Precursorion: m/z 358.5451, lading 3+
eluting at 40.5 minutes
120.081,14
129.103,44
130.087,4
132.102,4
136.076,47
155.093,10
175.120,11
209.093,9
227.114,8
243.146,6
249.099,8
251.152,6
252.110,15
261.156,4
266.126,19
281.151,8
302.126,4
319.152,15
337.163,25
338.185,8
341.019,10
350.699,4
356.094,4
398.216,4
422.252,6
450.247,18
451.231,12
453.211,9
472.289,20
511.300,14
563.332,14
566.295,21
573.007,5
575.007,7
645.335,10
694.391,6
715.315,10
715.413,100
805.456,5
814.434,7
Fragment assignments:
y1 132.102
b2-NH3 249.099
b2 266.126
b3-H2O 319.152
b3 337.163
b6 2+ 350.699
a4 422.252
b4 450.247
y4 511.300
b5 563.332
b7 814.434
Proposed sequence: HQALLHNKI (prob. 0.99)
PTMs: none | Calculated mass: 1072.6142 Da | Precursor error: -0.6 ppm | Matched intensity: 24% | Bonds covered: 7 of 8 | Neutral mass: 1072.613 Da | Order not fixed by the main ion series: H1-Q2

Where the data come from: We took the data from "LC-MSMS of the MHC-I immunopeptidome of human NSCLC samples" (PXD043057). The sample derives from Homo sapiens. The sample: material: lung tumor tissue; clinical group: non-small cell lung carcinoma; extract: MHC class I immunoprecipitation (W6/32), eluted peptides. Protease: none. The peptides were measured on orbitrap.